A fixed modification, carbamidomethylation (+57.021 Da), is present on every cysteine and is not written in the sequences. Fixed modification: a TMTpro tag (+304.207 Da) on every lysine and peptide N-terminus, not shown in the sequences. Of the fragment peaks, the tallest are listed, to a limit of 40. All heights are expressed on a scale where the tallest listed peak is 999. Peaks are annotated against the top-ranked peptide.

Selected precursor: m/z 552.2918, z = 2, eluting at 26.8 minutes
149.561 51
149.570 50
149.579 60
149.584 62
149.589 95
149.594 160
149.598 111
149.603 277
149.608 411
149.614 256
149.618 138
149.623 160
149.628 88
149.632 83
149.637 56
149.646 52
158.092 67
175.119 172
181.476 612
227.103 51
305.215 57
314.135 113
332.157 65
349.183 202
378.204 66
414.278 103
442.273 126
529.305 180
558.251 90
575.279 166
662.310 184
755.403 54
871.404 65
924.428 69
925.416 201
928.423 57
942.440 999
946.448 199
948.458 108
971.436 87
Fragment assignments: 175.119 = y1 +R, 349.183 = y3 +SS, 575.279 = y5 +PE, 662.310 = y6 +S, 442.273 = b1 +H, 529.305 = b2 +S, 755.403 = b4 +PE, 378.204 = b4²⁺, 158.092 = y1-NH3, 332.157 = y3-NH3, 558.251 = y5-NH3, 414.278 = a1, 314.135 = SPE internal, 305.215 = whole tag
Peptide call: HSPESSR
Conf.: high
Next best: none
Modifications: only the fixed ones
Molecular formula: C39[13C]7H75N13[15N]2O16
Theoretical neutral mass: 1102.5692 Da
Precursor mass error: -0.1 ppm
Explained intensity: 27%
Cleavages seen: 4 of 6
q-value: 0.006
Order taken from the database: P3-E4

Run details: The study covers Homo sapiens and Mus musculus. Recorded for this sample: run type: fraction series; material: hippocampus; tmt channels: wild type and Crbn knockout mice (4 each); fraction: 7. Digestion of the proteins employed trypsin. The fragmentation method was HCD, and the measurements were made on Orbitrap Eclipse.